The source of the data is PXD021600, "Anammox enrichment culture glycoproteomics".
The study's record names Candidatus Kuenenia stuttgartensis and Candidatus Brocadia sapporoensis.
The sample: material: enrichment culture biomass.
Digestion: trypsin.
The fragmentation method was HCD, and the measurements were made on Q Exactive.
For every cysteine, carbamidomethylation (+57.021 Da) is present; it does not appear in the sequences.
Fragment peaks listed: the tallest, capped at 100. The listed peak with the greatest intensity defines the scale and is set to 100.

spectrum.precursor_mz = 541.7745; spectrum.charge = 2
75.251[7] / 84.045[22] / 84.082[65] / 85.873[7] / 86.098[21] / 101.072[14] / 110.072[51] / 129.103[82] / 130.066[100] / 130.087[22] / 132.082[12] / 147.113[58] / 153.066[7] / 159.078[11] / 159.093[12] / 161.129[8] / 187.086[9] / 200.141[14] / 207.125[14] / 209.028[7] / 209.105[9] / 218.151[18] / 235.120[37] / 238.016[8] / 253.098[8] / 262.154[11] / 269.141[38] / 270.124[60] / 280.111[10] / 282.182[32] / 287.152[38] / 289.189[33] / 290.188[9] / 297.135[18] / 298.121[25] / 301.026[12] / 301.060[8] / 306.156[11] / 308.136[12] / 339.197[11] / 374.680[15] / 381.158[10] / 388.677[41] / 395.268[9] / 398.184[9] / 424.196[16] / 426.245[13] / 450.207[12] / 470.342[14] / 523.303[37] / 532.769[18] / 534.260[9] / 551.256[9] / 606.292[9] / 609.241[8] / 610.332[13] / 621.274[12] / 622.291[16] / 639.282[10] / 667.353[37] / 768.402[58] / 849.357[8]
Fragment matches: 129.103 (y1-H2O+) | 84.082 (immonium K-NH3) | 768.402 (y8+) | 147.113 (y1+) | 110.072 (immonium H) | 388.677 (b7-H2O++) | 287.152 (a2+) | 523.303 (y5+) | 235.120 (internal PH) | 667.353 (y7+) | 289.189 (y3+) | 298.121 (b2-NH3+) | 84.045 (immonium Q-NH3) | 130.087 (y1-NH3+) | 218.151 (y2+) | 297.135 (b2-H2O+) | 532.769 (p-H2O++) | 424.196 (b8-H2O++) | 200.141 (y2-H2O+) | 207.125 (internal PH-CO) | 101.072 (a1+) | 610.332 (y6+) | 426.245 (y4+) | 159.093 (immonium W) | 306.156 (internal PHA) | 262.154 (y5++) | 159.078 (internal TG) | 398.184 (b3-H2O+) | 209.105 (internal HA)
Ranking:
1) QWTGSPHAAK | 99%
Modifications: none; Calculated monoisotopic mass: 1081.5305 Da; Mass error: +3.7 ppm; Bonds covered: 8 of 9; Protein match: Putative undeca heme containing cytochrome c protein (torC, Q1Q0V4); Position in protein: 210-219; Taxon: Kuenenia stuttgartiensis; Residues whose order the peaks leave open: Q1-W2